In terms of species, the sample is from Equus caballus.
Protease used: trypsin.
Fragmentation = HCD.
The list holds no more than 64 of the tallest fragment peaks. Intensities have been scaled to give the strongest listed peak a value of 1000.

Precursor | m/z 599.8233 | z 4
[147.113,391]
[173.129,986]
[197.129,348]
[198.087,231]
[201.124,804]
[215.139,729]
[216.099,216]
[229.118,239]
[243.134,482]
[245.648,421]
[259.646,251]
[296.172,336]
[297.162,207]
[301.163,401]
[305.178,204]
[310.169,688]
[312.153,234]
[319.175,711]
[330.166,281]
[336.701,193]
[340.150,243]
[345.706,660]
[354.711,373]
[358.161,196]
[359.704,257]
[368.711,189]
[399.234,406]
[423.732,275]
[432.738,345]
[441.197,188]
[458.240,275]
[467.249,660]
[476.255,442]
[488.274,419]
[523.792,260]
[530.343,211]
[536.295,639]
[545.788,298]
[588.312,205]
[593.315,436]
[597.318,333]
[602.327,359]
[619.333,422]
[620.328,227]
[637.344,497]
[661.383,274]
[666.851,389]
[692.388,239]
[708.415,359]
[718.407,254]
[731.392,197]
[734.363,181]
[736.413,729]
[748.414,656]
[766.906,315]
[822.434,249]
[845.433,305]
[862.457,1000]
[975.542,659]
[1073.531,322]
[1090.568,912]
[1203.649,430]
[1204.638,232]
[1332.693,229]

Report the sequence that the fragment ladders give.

Given a precursor m/z of 599.8233 and a charge of 4+, the neutral mass equals 2395.264 Da.

y series, read from the C-terminus, beginning at water plus a proton (19.018):
y1 147.113: +128.095 = K
y(n) 530.343: +383.230 = a stretch of undetermined residues
y(n) 661.383: +131.040 = M
y(n) 748.414: +87.031 = S
y(n) 862.457: +114.043 = N
y(n) 975.542: +113.085 = L/I
y(n) 1090.568: +115.026 = D
y(n) 1203.649: +113.081 = L/I
y(n) 1332.693: +129.044 = E
Taking the last y ion from MH+ leaves 1063.58 = a stretch of undetermined residues

The b-ion series, read from the N-terminus, with a start of 1.007 (one proton):
b2 243.134: +242.127 = a gap that may be E + L/I, or K + N (this step gives no order)
b3 399.234: +156.100 = R
b4 536.295: +137.061 = H
b5 637.344: +101.049 = T
b6 736.413: +99.069 = V

Between the cleavages of b 736.413 and y 1332.693, by the precursor mass: 328.17 = a stretch of undetermined residues

So far the sequence reads (242.127 Da)RHTV(328.17 Da)ELDLNSM(383.230 Da)K, with masses in place of the unread parts. Each L may be isoleucine.

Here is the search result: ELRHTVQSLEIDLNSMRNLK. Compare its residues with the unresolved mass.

242.127: EL, 242.127 by calculation
328.17: QSL, 328.175 by calculation
383.230: RNL, 383.228 by calculation
Total: 2395.264 Da calculated, 2395.264 Da from the precursor.

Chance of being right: 99%
What each peak is: 147.113 [y_1], 173.129 [int. TV-CO], 198.087 [int. QS-H2O], 201.124 [int. TV], 215.139 [a_2], 216.099 [int. QS], 229.118 [int. ID], 243.134 [b_2], 259.646 [b_4-H2O^2], 310.169 [b_5-H2O^2], 312.153 [int. SLE-H2O], 319.175 [b_5^2], 330.166 [int. SLE], 340.150 [int. EID-H2O], 358.161 [int. EID], 359.704 [b_6-H2O^2], 368.711 [b_6^2], 399.234 [b_3], 423.732 [b_7-H2O^2], 432.738 [b_7^2], 467.249 [b_8-H2O^2], 476.255 [b_8^2], 488.274 [y_8^2], 523.792 [b_9-H2O^2], 530.343 [y_4], 536.295 [b_4], 545.788 [y_9^2], 588.312 [b_10-H2O^2], 597.318 [b_10^2], 602.327 [y_10^2], 619.333 [b_5-H2O], 637.344 [b_5], 661.383 [y_5], 666.851 [y_11^2], 708.415 [a_6], 718.407 [b_6-H2O], 731.392 [y_6-NH3], 736.413 [b_6], 748.414 [y_6], 766.906 [y_13^2], 845.433 [y_7-NH3], 862.457 [y_7], 975.542 [y_8], 1090.568 [y_9], 1203.649 [y_10], 1332.693 [y_11]